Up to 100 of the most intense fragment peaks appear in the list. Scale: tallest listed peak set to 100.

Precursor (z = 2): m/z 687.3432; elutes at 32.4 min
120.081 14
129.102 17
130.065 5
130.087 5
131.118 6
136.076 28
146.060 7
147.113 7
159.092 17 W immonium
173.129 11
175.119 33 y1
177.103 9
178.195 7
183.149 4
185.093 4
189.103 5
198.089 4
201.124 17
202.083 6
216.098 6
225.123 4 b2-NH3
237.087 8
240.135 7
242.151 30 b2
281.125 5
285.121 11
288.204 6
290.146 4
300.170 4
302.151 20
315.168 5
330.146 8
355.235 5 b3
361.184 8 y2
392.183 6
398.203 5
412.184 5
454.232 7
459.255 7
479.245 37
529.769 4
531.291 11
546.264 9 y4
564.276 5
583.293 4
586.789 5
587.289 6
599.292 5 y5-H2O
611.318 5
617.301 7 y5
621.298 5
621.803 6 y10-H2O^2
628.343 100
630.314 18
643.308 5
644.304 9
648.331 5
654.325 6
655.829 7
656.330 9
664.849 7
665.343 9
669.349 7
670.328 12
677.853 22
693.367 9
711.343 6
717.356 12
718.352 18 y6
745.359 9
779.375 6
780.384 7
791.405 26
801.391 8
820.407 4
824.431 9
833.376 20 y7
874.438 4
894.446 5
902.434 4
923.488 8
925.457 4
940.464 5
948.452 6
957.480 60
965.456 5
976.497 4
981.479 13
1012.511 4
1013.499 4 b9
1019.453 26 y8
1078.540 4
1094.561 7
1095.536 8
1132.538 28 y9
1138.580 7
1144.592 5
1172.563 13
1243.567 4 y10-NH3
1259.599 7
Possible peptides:
* LQIWDTAGQE[+57.0215]R (60%)
* LQLWDTAGQE[+57.0215]R (25%)
* anything else (15%)

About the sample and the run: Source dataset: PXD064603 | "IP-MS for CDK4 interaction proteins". Sample organism: Homo sapiens. enzyme=trypsin. Acquisition details: instrument Orbitrap Fusion Lumos, fragmentation HCD.